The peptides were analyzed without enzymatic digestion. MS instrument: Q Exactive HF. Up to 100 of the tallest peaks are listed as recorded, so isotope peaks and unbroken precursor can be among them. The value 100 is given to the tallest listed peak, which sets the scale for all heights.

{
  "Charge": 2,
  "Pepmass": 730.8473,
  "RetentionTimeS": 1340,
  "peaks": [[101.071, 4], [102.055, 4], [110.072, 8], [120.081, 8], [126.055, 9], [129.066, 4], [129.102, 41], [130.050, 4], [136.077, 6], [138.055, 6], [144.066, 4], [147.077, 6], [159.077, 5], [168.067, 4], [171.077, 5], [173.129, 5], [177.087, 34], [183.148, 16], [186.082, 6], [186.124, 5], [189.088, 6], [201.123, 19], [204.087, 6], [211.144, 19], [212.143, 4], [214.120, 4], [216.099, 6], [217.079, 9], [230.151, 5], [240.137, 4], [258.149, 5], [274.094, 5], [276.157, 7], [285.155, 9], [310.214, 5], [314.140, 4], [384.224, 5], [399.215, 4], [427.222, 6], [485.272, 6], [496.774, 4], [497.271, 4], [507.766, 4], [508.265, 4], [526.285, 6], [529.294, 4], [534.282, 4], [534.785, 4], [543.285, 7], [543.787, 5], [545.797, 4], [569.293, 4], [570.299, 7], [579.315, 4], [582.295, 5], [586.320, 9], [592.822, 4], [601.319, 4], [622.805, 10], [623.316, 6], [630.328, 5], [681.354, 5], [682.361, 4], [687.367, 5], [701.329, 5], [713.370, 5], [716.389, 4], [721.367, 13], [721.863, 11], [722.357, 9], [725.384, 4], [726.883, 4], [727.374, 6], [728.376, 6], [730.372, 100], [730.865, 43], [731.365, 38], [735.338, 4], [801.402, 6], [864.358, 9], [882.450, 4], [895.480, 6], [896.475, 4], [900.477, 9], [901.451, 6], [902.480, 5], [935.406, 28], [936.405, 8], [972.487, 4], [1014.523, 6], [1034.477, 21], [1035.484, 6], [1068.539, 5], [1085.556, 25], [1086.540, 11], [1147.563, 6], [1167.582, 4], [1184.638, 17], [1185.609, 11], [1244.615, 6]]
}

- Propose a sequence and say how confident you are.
  1. TDPLVAERAGTDES [99%]

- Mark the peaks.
  102.055 = imm. E, 189.088 = a2, 217.079 = b2, 314.140 = b3, 427.222 = b4, 526.285 = b5, 579.315 = b6-H2O, 622.805 = y12++, 735.338 = y7, 864.358 = y8, 935.406 = y9, 936.405 = y9 M+1, 1034.477 = y10, 1035.484 = y10 M+1, 1147.563 = y11, 1244.615 = y12